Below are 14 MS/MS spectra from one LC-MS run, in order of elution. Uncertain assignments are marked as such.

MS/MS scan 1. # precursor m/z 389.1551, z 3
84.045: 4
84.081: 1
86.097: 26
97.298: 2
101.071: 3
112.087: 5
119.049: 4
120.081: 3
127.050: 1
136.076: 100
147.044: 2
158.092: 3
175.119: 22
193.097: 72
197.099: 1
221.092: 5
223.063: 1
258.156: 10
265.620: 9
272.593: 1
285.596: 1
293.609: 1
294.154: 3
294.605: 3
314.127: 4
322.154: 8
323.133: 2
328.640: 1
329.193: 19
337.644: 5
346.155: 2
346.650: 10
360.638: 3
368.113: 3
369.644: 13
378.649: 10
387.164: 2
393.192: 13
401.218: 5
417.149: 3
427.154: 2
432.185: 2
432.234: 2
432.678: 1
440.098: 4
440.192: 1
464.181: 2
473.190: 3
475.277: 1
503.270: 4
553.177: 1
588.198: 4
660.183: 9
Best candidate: GYGDQDLAM[Oxidation]R and an aluminium ion in place of three protons (+23.958 Da), position not fixed by the fragments, probability 0.90
Measured neutral mass: 1164.443 Da
Explained peaks:
* 84.045 = immonium Q-NH3
* 86.097 = immonium L/I
* 101.071 = immonium Q
* 112.087 = immonium R-NH3
* 136.076 = immonium Y
* 158.092 = y1-NH3
* 175.119 = y1
* 193.097 = a2
* 197.099 = y3++
* 221.092 = b2
* 258.156 = y2-CH4SO
* 314.127 = y5-H2O++
* 322.154 = y2
* 323.133 = y5++
* 329.193 = y3-CH4SO
* 378.649 = y6-NH3++
* 387.164 = y6++
* 393.192 = y3
* 440.098 = int(GDQD[Cation:Al])
* 464.181 = y8-H2O++
* 473.190 = y8++
* 660.183 = b6

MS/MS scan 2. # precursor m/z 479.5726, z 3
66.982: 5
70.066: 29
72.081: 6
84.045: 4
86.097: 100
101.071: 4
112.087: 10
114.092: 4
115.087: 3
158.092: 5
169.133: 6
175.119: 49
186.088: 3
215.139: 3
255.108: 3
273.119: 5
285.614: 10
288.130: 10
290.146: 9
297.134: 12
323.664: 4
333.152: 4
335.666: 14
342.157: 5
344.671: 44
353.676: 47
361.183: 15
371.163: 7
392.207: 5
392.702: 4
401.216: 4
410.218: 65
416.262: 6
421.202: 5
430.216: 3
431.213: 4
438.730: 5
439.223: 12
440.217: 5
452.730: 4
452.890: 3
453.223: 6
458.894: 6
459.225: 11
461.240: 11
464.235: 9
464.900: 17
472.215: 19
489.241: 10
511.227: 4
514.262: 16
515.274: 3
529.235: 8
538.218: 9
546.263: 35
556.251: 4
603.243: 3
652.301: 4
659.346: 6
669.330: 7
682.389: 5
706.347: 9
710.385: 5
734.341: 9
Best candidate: LERDPVITQADR, carrying an aluminium ion in place of three protons (+23.958 Da) at an undetermined site, probability 0.90
Measured neutral mass: 1435.696 Da
Explained peaks:
* 70.066 = immonium P
* 72.081 = immonium V
* 84.045 = immonium E-H2O
* 86.097 = immonium L/I
* 101.071 = immonium Q
* 112.087 = immonium R-NH3
* 158.092 = y1-NH3
* 175.119 = y1
* 215.139 = a2
* 273.119 = y2-NH3
* 290.146 = y2
* 361.183 = y3
* 472.215 = y4-NH3
* 489.241 = y4
* 511.227 = y9-NH3++
* 538.218 = b4
* 706.347 = a6
* 734.341 = b6

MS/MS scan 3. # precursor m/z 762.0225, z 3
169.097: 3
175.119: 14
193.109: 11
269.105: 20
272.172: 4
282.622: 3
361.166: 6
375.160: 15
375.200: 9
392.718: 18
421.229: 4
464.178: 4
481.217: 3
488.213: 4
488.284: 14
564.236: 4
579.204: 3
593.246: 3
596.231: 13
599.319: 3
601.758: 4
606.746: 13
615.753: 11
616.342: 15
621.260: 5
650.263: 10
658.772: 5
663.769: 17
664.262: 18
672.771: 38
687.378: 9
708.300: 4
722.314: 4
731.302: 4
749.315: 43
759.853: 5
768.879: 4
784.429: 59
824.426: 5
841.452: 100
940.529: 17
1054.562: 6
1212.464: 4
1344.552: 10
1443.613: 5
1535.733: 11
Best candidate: HMTGHGQPEN[Ammonia-loss]GTNVGPAQIAER, probability 0.70
Measured neutral mass: 2283.046 Da
Explained peaks:
* 169.097 = int(PA)
* 175.119 = y1
* 269.105 = b2
* 282.622 = b5++
* 375.160 = b7++
* 375.200 = y3
* 392.718 = y7++
* 421.229 = y8++
* 488.213 = b9++
* 488.284 = y4
* 564.236 = b5
* 596.231 = int(PEN[Ammonia-loss]GTN)
* 599.319 = y5-NH3
* 606.746 = b12-H2O++
* 615.753 = b12++
* 616.342 = y5
* 621.260 = b6
* 663.769 = b13-H2O++
* 664.262 = b13-NH3++
* 672.771 = b13++
* 687.378 = y6
* 722.314 = b14++
* 731.302 = b7-H2O
* 749.315 = b7
* 759.853 = y15-NH3++
* 784.429 = y7
* 824.426 = y8-NH3
* 841.452 = y8
* 940.529 = y9
* 1054.562 = y10
* 1212.464 = b12-H2O
* 1344.552 = b13
* 1443.613 = b14
* 1535.733 = y15

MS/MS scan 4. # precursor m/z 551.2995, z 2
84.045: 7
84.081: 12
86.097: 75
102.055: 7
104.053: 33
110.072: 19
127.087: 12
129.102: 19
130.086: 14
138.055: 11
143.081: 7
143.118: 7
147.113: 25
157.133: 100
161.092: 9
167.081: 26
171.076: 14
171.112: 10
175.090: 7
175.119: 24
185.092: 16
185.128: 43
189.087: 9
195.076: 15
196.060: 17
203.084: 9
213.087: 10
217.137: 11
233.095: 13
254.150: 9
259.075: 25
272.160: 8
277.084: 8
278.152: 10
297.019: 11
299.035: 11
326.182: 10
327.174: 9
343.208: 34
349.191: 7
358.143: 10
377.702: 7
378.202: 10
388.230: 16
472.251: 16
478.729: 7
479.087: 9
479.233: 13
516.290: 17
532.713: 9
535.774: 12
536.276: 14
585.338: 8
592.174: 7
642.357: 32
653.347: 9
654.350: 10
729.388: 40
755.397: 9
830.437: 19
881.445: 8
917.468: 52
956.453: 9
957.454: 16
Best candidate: unknown
Measured neutral mass: 1100.584 Da

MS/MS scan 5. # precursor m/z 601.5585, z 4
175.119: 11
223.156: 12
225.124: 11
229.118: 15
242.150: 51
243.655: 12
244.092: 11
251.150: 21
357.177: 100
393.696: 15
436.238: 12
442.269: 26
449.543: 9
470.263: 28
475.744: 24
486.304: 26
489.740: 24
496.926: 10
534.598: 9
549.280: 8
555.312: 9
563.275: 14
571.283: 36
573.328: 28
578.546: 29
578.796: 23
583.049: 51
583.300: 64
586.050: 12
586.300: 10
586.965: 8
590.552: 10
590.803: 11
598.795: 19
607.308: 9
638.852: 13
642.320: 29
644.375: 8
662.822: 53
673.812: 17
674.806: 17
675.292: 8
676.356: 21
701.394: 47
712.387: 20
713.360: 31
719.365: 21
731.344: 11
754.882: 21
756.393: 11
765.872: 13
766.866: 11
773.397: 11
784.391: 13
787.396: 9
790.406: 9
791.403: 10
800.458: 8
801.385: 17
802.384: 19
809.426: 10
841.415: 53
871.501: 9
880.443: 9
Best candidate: unidentified
Measured neutral mass: 2402.205 Da

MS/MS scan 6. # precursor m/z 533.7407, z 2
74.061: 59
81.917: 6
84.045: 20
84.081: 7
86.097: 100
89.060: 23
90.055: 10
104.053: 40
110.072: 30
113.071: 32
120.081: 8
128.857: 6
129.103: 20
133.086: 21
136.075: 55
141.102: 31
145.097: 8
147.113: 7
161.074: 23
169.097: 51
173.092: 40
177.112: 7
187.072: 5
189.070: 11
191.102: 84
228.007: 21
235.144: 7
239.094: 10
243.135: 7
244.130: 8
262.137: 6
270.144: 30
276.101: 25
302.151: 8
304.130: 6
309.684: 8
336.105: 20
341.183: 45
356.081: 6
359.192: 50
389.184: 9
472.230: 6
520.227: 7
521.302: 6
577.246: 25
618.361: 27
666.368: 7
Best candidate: GMM[Oxidation]QLMPATA, probability 0.85; GM[Oxidation]MQLMPATA, probability 0.10
The doubt is over which residue is modified.
Share of listed intensity explained: 67%
Cleavages seen: 7 of 9
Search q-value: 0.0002
Measured neutral mass: 1065.467 Da
Order not shown by the fragments: G1-M2, Q4-L5
Explained peaks (best match):
* 74.061 = immonium T
* 84.045 = immonium Q-NH3
* 86.097 = immonium L/I
* 90.055 = y1
* 104.053 = immonium M
* 141.102 = int(PA-CO)
* 161.074 = a2
* 169.097 = int(PA)
* 173.092 = y2-H2O
* 189.070 = b2
* 191.102 = y2
* 244.130 = y3-H2O
* 262.137 = y3
* 270.144 = int(PAT)
* 276.101 = int(M[Oxidation]Q)
* 336.105 = b3
* 341.183 = y4-H2O
* 359.192 = y4
* 389.184 = int(M[Oxidation]QL)
* 472.230 = y5-H2O
* 520.227 = int(MM[Oxidation]QL)
* 577.246 = b5

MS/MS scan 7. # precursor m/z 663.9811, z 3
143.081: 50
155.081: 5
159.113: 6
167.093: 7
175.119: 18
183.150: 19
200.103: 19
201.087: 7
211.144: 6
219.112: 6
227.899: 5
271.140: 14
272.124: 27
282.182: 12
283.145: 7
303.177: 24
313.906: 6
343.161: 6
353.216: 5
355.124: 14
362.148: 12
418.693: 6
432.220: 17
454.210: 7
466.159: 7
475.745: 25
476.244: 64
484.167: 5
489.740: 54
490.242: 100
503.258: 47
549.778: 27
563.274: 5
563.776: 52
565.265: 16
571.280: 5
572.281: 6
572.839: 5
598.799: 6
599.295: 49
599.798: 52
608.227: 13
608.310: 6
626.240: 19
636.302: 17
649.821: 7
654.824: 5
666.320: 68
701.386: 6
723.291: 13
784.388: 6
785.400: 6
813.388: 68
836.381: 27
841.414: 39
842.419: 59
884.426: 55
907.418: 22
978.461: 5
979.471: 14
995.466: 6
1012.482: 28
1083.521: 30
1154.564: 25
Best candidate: AAEAQ[Ammonia-loss]GDPIAAQAFYAEGAR, probability 0.70
Measured neutral mass: 1988.921 Da
Explained peaks:
* 143.081 = b2
* 175.119 = y1
* 183.150 = int(PI-CO)
* 200.103 = int(AQ)
* 201.087 = int(AE)
* 211.144 = int(PI)
* 219.112 = int(AF)
* 271.140 = int(AAQ)
* 272.124 = b3
* 282.182 = int(PIA)
* 303.177 = y3
* 343.161 = b4
* 353.216 = int(PIAA)
* 355.124 = int(AQ[Ammonia-loss]GD)
* 432.220 = y4
* 503.258 = y5
* 608.227 = b7-H2O
* 626.240 = b7
* 666.320 = y6
* 723.291 = b8
* 813.388 = y7
* 836.381 = b9
* 884.426 = y8
* 907.418 = b10
* 978.461 = b11
* 995.466 = y9-NH3
* 1012.482 = y9
* 1083.521 = y10
* 1154.564 = y11

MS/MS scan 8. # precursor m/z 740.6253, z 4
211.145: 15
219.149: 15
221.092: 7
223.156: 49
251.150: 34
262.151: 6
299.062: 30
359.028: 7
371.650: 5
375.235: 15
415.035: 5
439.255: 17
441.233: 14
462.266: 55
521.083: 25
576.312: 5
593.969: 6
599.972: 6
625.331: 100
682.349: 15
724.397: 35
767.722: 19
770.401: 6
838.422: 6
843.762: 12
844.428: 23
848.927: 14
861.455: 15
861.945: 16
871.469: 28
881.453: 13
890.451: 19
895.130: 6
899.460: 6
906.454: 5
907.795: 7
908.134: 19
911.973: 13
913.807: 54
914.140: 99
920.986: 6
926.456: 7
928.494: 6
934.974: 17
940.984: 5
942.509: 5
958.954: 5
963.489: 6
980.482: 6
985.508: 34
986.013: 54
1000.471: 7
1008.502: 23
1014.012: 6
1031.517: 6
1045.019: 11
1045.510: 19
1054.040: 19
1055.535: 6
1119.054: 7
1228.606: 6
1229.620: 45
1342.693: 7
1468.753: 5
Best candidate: GYPLLD[Carbamidomethyl]HHFTPRPGAAETAFVYSISR, probability 0.30; GYPLLDH[Carbamidomethyl]HFTPRPGAAETAFVYSISR, probability 0.30; [Carbamidomethyl]-GYPLLDHHFTPRPGAAETAFVYSISR, probability 0.05
The doubt is over which residue is modified.
Measured neutral mass: 2958.472 Da
Explained peaks (best match):
* 221.092 = b2
* 262.151 = y2
* 375.235 = y3
* 462.266 = y4
* 625.331 = y5
* 724.397 = y6
* 843.762 = y22+++
* 861.455 = y16++
* 871.469 = y7
* 881.453 = y23+++
* 911.973 = y17++
* 913.807 = y24+++
* 914.140 = y24+++ M+1
* 942.509 = y8
* 985.508 = y18++
* 986.013 = y18++ M+1
* 1045.019 = b19++
* 1054.040 = y19++
* 1468.753 = y14

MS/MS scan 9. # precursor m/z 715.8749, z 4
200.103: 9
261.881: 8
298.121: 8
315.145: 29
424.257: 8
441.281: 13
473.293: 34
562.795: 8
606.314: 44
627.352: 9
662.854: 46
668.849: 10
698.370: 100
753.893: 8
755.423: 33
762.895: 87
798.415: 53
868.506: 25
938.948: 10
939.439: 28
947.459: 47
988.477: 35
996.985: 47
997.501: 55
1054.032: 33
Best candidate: KIAQWQLVD[Dehydrated]SNAEALSFFELDAARR, probability 0.70; KIAQWQLVDS[Dehydrated]NAEALSFFELDAARR, probability 0.15
The doubt is over which residue is modified.
Measured neutral mass: 2859.470 Da
Explained peaks (best match):
* 200.103 = int(AQ)
* 315.145 = int(QW)
* 424.257 = b4-NH3
* 441.281 = b4
* 473.293 = y4
* 562.795 = y9++
* 606.314 = y10++
* 627.352 = b5
* 662.854 = y11++
* 668.849 = b12++
* 698.370 = y12++
* 753.893 = y13-H2O++
* 755.423 = b6
* 762.895 = y13++
* 798.415 = y14++
* 868.506 = b7
* 938.948 = y17-NH3++
* 947.459 = y17++
* 988.477 = y18-NH3++
* 996.985 = y18++

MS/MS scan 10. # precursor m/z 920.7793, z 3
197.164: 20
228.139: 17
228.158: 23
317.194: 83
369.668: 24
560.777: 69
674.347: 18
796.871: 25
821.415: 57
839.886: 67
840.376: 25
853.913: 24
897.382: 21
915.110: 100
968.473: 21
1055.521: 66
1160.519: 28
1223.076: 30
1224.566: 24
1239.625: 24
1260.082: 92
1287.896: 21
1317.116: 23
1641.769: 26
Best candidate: KIAQWQLVDSNAEALSFFELDAAR and a calcium ion in place of two protons (+37.947 Da), position not fixed by the fragments, probability 0.90
Measured neutral mass: 2759.316 Da
Explained peaks:
* 317.194 = y3
* 674.347 = y6
* 796.871 = b14++
* 821.415 = y7
* 839.886 = y15++
* 897.382 = y16++
* 915.110 = precursor-NH3+++
* 968.473 = y8
* 1055.521 = y9
* 1160.519 = y20++
* 1224.566 = y21++
* 1239.625 = y11
* 1260.082 = y22++

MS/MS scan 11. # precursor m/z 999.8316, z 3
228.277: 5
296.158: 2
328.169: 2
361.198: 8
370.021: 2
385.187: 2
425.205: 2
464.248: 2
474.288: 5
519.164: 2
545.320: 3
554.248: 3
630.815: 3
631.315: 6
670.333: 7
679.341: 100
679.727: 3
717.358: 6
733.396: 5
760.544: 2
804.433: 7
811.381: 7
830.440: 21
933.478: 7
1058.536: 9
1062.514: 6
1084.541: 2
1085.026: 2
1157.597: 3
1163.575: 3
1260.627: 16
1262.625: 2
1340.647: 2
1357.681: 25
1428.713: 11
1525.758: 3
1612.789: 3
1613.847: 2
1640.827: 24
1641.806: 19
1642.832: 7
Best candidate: KGMDTLALPMVAN[Ammonia-loss]FPAPPTEEASTAIWR, probability 0.70
Measured neutral mass: 2996.473 Da
Explained peaks:
* 296.158 = int(PPT)
* 328.169 = int(PMV)
* 361.198 = y2
* 425.205 = int(PPTE)
* 464.248 = b9++
* 474.288 = y3
* 545.320 = y4
* 554.248 = int(PPTEE)
* 630.815 = y11++
* 670.333 = y12-H2O++
* 679.341 = y12++
* 717.358 = b7
* 733.396 = y6
* 804.433 = y7
* 830.440 = b8
* 933.478 = y8
* 1058.536 = b10
* 1062.514 = y9
* 1084.541 = y20++
* 1157.597 = b11
* 1163.575 = y10
* 1260.627 = y11
* 1262.625 = b25++
* 1340.647 = y12-NH3
* 1357.681 = y12
* 1428.713 = y13
* 1525.758 = y14
* 1640.827 = b16

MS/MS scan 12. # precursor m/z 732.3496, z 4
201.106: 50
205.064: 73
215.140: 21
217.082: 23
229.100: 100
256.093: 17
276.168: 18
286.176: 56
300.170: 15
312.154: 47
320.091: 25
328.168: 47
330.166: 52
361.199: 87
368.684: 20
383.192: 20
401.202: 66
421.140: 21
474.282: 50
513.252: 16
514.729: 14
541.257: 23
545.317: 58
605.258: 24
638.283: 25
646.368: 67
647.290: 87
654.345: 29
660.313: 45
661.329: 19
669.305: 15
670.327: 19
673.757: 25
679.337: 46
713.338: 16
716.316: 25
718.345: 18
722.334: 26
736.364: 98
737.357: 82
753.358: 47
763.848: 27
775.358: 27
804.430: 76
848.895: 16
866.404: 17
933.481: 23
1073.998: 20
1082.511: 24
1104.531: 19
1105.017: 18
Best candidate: GM[Oxidation]DTLALPMVANFPAPPTEEASTAIWR with an aluminium ion in place of three protons (+23.958 Da) (unlocalised), probability 0.90
Measured neutral mass: 2925.369 Da
Explained peaks:
* 205.064 = b2
* 256.093 = b3-CH4SO
* 286.176 = int(TLA)
* 312.154 = int(DTL-H2O)
* 320.091 = b3
* 328.168 = int(PMV)
* 330.166 = int(DTL)
* 361.199 = y2
* 401.202 = int(DTLA)
* 421.140 = b4
* 474.282 = y3
* 513.252 = int(PMVAN)
* 541.257 = b6-CH4SO
* 545.317 = y4
* 605.258 = b6
* 646.368 = y5
* 654.345 = b7-CH4SO
* 660.313 = int(PMVANF)
* 718.345 = b7
* 775.358 = y14++
* 804.430 = y7
* 848.895 = y15++
* 933.481 = y8
* 1105.017 = y20++

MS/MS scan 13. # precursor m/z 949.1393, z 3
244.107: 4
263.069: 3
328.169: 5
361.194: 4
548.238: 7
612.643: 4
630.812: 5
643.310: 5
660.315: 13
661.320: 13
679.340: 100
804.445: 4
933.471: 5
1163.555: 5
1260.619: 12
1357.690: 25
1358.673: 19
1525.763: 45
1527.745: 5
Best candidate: M[Oxidation]DTLALPMVANFPAPPTEEASTAIWR, probability 0.90
Share of listed intensity explained: 78%
Cleavages seen: 9 of 25
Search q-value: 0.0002
Measured neutral mass: 2844.396 Da
Order not shown by the fragments: M1-D2, T3-A5, P7-F12, P13-A14, T17-E18, E19-I24, W25-R26
Explained peaks:
* 263.069 = b2
* 328.169 = int(PMV)
* 361.194 = y2
* 548.238 = b5
* 630.812 = y11++
* 643.310 = b6-H2O
* 660.315 = int(PMVANF)
* 661.320 = b6
* 679.340 = y12++
* 933.471 = y8
* 1163.555 = y10
* 1260.619 = y11
* 1525.763 = y14

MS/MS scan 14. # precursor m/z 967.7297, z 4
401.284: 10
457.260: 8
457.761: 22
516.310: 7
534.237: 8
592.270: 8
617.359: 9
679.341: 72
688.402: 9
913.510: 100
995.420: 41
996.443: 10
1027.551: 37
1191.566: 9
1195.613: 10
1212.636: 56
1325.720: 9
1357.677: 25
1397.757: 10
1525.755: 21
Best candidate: MIAW[Dioxidation]FGGAEPVTAEGAM[Oxidation]ALASAYQAIGQNPQATDLIR, probability 0.35; M[Dioxidation]IAWFGGAEPVTAEGAM[Oxidation]ALASAYQAIGQNPQATDLIR, probability 0.05
The doubt is over which residue is modified.
Measured neutral mass: 3866.890 Da
Explained peaks (best match):
* 401.284 = y3
* 457.260 = y8++
* 516.310 = y4
* 534.237 = b4
* 617.359 = y5
* 688.402 = y6
* 913.510 = y8
* 995.420 = b9
* 1027.551 = y9
* 1191.566 = b11
* 1195.613 = y11-NH3
* 1212.636 = y11
* 1325.720 = y12

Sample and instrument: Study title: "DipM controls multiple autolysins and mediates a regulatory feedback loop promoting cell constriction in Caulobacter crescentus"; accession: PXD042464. Taxonomy: Caulobacter vibrioides. Proteins were subjected to digestion with trypsin. Instrument used: Q Exactive Plus. Fragmentation used: HCD.